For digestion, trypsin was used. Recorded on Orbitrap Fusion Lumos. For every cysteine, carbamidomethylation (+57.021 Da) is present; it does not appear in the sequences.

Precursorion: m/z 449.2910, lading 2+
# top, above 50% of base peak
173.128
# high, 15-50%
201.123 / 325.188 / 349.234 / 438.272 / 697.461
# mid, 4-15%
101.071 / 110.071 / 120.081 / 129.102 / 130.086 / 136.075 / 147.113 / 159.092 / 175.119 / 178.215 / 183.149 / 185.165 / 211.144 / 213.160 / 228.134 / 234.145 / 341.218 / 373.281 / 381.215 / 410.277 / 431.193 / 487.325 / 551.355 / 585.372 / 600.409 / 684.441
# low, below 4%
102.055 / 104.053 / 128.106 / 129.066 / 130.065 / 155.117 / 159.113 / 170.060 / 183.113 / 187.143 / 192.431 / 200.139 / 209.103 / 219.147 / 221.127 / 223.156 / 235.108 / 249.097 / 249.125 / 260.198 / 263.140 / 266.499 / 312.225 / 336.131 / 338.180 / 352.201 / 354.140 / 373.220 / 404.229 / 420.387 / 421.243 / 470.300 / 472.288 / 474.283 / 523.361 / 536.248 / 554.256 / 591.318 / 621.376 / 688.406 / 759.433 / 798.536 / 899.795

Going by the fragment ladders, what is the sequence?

The precursor at m/z 449.2910 with charge 2+ has a neutral mass of 896.567 Da.

y ions read from the C-terminal end; the starting point is water plus a proton (19.018):
y1 147.113: +128.095 = K
y2 260.198: +113.085 = L/I
y3 373.281: +113.083 = L/I
y4 487.325: +114.044 = N
y5 600.409: +113.084 = L/I
y6 697.461: +97.052 = P
From the final y ion to the full peptide (MH+): 200.11 = maybe L/I + S, or T + V; order not shown

Reading, N- to C-terminus: <200.11>PLNLLK (unresolved stretches are given as masses). L is written for L/I.

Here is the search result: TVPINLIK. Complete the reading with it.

TV weighs 200.116, for the gap of 200.11.
The whole peptide comes to 896.570 Da, against 896.567 measured.

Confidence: 0.99
Identified fragments: 129.102 y1-H2O, 130.086 y1-NH3, 147.113 y1, 173.128 a2, 183.113 b2-H2O, 183.149 internal PI-CO, 200.139 internal IN-CO, 201.123 b2, 211.144 internal PI, 228.134 internal IN, 260.198 y2, 325.188 internal PIN, 341.218 internal INL, 349.234 y6 2+, 373.281 y3, 438.272 internal PINL, 470.300 y4-NH3, 487.325 y4, 551.355 internal PINLI, 600.409 y5, 697.461 y6